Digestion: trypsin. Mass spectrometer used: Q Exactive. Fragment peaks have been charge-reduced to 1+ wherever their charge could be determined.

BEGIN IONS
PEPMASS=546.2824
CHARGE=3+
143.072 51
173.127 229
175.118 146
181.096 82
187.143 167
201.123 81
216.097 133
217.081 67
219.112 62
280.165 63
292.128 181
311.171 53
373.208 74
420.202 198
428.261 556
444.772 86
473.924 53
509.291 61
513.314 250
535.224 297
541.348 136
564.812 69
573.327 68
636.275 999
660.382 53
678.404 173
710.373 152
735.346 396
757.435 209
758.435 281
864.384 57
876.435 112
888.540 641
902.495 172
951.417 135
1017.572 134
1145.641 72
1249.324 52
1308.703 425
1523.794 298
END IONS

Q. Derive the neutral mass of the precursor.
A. 1635.825 Da [(m/z − 1.00728) × 3].

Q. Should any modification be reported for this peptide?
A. No, there is none to report.

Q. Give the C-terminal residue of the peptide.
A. Arginine, symbol R.

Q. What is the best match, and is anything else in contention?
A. IKPTVFSEVTDNMR
Estimated confidence: confident

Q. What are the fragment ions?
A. 636.275 is y5; 735.346 is y6; 535.224 is y4; 420.202 is y3; 902.495 is b8; 175.118 is y1; 951.417 is y8; 864.384 is y7